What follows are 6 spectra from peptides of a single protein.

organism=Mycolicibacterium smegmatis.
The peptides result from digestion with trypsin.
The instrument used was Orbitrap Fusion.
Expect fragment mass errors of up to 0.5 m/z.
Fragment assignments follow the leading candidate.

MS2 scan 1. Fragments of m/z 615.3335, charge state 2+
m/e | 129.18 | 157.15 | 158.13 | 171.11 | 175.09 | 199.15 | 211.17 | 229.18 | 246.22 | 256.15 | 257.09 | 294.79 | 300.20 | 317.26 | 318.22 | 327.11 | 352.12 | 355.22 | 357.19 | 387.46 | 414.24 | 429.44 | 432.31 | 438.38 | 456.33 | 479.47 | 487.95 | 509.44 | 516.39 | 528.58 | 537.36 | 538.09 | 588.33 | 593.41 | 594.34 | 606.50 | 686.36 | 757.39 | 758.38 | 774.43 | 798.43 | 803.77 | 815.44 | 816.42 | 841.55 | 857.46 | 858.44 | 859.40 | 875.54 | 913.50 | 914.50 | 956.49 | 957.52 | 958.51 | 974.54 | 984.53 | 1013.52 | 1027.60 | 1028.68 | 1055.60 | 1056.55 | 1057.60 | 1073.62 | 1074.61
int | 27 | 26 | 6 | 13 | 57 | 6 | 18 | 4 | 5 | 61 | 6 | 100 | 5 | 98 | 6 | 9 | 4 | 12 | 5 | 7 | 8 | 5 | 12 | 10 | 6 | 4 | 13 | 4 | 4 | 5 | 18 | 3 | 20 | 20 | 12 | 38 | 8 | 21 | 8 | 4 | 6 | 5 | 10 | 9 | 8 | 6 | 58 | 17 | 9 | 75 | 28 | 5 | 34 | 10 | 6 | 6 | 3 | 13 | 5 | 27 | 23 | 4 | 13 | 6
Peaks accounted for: 175.09 = y1, 246.22 = y2, 317.26 = y3, 432.31 = y4, 588.33 = y5, 352.12 = y6++, 774.43 = y7, 875.54 = y8, 974.54 = y9, 487.95 = y9++, 1073.62 = y10, 537.36 = y10++, 157.15 = b2, 256.15 = b3, 355.22 = b4, 456.33 = b5, 798.43 = b8, 913.50 = b9, 984.53 = b10, 1055.60 = b11, 229.18 = y2-NH3, 300.20 = y3-NH3, 414.24 = y4-H2O, 686.36 = y6-NH3, 757.39 = y7-NH3, 857.46 = y8-H2O, 858.44 = y8-NH3, 957.52 = y9-NH3, 509.44 = b6-H2O, 129.18 = a2, 1027.60 = a11, 438.38 = b5-H2O or y8++, 606.50 = parent-H2O++, 758.38 = y7-NH3 isotope, 859.40 = y8-NH3 isotope, 914.50 = b9 isotope, 958.51 = y9-NH3 isotope, 1074.61 = y10 isotope
Proposed sequence: GVVVTADRDAAR, almost certain, 99%

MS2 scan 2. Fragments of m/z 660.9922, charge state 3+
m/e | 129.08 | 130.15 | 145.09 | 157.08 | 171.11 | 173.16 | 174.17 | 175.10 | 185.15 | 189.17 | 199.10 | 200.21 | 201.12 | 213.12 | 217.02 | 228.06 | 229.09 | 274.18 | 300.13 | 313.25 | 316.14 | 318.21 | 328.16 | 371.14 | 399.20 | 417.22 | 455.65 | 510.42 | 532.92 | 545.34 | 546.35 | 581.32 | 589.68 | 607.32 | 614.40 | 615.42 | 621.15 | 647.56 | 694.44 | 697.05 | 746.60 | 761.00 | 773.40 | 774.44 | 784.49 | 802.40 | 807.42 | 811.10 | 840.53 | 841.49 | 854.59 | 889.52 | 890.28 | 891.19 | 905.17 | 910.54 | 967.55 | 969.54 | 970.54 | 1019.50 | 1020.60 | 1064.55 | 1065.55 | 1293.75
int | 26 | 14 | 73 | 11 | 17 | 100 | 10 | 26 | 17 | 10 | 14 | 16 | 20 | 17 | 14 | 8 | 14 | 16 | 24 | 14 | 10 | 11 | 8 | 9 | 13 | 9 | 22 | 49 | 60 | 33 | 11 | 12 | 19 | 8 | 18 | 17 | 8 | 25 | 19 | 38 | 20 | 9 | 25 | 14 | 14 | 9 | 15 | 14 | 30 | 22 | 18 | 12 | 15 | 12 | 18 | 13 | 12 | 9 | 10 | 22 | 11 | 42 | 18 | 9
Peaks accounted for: 175.10 = y1, 545.34 = y5, 773.40 = y7, 910.54 = y8, 967.55 = y9, 1064.55 = y10, 532.92 = y10++, 589.68 = y11++, 647.56 = y12++, 697.05 = y13++, 746.60 = y14++, 811.10 = y15++, 854.59 = y16++, 905.17 = y17++, 173.16 = b2, 274.18 = b3, 157.08 = y1-H2O, 145.09 = a2, 546.35 = y5 isotope, 774.44 = y7 isotope, 1065.55 = y10 isotope
Proposed sequence: TATSEVVDNPGHLDAALDR, almost certain, 99%

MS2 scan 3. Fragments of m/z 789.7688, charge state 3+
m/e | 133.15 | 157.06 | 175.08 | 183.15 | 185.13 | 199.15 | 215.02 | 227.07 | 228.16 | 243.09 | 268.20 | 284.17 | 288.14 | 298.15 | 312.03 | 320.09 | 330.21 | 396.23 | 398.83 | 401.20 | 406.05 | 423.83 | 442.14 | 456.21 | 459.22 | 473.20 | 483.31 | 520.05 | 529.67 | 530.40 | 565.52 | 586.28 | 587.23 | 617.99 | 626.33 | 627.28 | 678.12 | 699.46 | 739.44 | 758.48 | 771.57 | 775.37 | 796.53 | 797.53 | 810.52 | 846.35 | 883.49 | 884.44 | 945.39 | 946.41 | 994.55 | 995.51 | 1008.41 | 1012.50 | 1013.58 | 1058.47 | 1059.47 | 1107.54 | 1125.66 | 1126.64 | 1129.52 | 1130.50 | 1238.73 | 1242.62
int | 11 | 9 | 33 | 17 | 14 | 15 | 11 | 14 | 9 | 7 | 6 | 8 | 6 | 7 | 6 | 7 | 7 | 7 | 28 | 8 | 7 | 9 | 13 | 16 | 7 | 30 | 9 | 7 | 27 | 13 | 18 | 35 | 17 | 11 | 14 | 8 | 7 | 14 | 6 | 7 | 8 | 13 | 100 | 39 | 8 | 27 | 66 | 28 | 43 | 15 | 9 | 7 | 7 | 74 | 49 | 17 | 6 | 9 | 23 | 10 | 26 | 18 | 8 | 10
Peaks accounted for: 175.08 = y1, 288.14 = y2, 401.20 = y3, 586.28 = y5, 699.46 = y6, 796.53 = y7, 398.83 = y7++, 883.49 = y8, 442.14 = y8++, 1012.50 = y9, 1125.66 = y10, 1238.73 = y11, 320.09 = b3, 775.37 = b7, 846.35 = b8, 423.83 = b8++, 945.39 = b9, 473.20 = b9++, 1058.47 = b10, 1129.52 = b11, 565.52 = b11++, 1242.62 = b12, 157.06 = y1-H2O, 994.55 = y9-H2O, 1107.54 = y10-H2O, 587.23 = y5 isotope, 797.53 = y7 isotope, 884.44 = y8 isotope, 946.41 = b9 isotope, 1013.58 = y9 isotope, 1059.47 = b10 isotope, 1126.64 = y10 isotope, 1130.50 = b11 isotope
Proposed sequence: FGDPETQAVLALLESPLGQLLR, almost certain, 99%

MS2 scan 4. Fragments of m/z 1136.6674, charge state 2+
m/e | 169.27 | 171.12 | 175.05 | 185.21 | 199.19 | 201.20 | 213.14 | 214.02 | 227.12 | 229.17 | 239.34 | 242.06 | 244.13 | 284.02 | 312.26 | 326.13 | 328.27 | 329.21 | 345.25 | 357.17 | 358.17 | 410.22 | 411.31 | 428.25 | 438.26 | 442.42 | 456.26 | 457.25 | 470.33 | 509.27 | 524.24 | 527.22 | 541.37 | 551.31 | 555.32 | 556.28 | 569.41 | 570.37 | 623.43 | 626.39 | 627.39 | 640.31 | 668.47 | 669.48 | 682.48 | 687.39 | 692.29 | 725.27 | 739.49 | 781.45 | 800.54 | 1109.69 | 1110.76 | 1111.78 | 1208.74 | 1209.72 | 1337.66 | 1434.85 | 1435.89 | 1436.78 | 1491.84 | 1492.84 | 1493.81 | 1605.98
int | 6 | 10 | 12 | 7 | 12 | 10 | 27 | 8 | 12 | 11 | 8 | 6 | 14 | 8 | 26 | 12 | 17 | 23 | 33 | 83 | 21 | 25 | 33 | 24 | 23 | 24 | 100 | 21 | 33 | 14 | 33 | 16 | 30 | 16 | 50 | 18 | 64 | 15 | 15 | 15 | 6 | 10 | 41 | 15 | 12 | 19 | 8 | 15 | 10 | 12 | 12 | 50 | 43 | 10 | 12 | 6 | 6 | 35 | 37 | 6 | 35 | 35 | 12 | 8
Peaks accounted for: 175.05 = y1, 345.25 = y3, 687.39 = y7, 800.54 = y8, 1109.69 = y11, 555.32 = y11++, 1208.74 = y12, 1337.66 = y13, 1434.85 = y14, 1491.84 = y15, 171.12 = b2, 242.06 = b3, 357.17 = b4, 470.33 = b5, 569.41 = b6, 668.47 = b7, 781.45 = b8, 328.27 = y3-NH3, 551.31 = b6-H2O, 329.21 = a4, 541.37 = a6, 358.17 = b4 isotope, 570.37 = b6 isotope, 669.48 = b7 isotope, 1110.76 = y11 isotope, 1209.72 = y12 isotope, 1435.89 = y14 isotope, 1492.84 = y15 isotope
Proposed sequence: IGADLVVIGPEVPLVLGVADAVR, almost certain, 99%

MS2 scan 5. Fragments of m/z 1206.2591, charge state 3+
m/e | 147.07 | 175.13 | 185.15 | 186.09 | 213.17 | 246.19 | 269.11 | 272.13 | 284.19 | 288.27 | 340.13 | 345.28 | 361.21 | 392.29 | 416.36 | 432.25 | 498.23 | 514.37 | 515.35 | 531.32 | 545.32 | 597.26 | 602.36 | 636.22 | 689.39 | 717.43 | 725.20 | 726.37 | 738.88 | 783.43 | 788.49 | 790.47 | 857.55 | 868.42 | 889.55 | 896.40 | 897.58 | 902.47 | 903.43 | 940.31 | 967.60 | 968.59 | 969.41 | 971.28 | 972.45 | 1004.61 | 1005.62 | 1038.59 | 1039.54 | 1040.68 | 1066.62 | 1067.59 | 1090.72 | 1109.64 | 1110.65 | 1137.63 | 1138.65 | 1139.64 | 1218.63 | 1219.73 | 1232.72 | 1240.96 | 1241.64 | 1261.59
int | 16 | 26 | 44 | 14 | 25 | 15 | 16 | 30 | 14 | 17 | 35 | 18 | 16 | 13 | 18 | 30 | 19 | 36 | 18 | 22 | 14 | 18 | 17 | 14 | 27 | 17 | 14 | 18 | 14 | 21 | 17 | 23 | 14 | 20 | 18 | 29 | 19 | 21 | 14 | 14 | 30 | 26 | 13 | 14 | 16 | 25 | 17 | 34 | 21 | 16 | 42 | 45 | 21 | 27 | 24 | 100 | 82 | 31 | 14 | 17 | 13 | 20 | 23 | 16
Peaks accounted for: 147.07 = y1, 246.19 = y2, 345.28 = y3, 416.36 = y4, 545.32 = y5, 602.36 = y6, 689.39 = y7, 790.47 = y8, 889.55 = y9, 1004.61 = y10, 1218.63 = y12, 1240.96 = y25++, 272.13 = b2, 185.15 = b3++, 498.23 = b4, 597.26 = b5, 726.37 = b6, 783.43 = b7, 392.29 = b7++, 896.40 = b8, 967.60 = b9, 1066.62 = b10, 1137.63 = b11, 738.88 = b15++, 1038.59 = a10, 1109.64 = a11 or b23-H2O++, 897.58 = b8 isotope, 1005.62 = y10 isotope, 1138.65 = b11 isotope
Proposed sequence: RDPEVEGLAVAPGNAGTSSIADQYDVDVTSGEAVVK, almost certain, 99%

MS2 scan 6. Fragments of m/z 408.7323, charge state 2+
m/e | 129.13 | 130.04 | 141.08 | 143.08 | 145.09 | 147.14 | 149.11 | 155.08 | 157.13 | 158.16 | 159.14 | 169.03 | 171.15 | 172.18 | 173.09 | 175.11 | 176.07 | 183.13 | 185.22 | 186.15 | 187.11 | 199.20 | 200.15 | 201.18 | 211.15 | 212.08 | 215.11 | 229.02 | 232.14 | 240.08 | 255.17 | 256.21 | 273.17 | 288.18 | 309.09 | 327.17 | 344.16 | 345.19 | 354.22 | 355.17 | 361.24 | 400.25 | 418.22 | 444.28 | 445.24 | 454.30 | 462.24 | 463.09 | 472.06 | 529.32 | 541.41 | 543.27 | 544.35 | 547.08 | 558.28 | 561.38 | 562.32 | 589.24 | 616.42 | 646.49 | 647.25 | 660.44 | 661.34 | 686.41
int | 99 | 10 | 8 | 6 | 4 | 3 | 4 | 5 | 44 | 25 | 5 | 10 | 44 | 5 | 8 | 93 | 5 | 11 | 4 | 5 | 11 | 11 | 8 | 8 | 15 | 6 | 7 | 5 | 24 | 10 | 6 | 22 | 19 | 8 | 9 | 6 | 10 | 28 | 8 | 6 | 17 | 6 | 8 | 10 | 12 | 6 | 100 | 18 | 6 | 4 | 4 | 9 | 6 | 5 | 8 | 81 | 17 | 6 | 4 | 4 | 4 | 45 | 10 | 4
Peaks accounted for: 175.11 = y1, 361.24 = y3, 462.24 = y4, 561.38 = y5, 660.44 = y6, 157.13 = b2, 256.21 = b3, 273.17 = y2-NH3, 344.16 = y3-NH3, 444.28 = y4-H2O, 445.24 = y4-NH3, 129.13 = a2, 463.09 = y4 isotope, 562.32 = y5 isotope, 661.34 = y6 isotope
Proposed sequence: GVVVTADR, almost certain, 99%

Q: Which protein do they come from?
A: Phosphoribosylamine--glycine ligase (purD, I7GFT2).

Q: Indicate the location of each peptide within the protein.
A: RDPEVEGLAVAPGNAGTSSIADQYDVDVTSGEAVVK (21-56), IGADLVVIGPEVPLVLGVADAVR (61-83), TATSEVVDNPGHLDAALDR (117-135), GVVVTADR (157-164), GVVVTADRDAAR (157-168), FGDPETQAVLALLESPLGQLLR (287-308).

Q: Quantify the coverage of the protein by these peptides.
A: The sequence coverage is 112 of 422 residues, equal to 27%.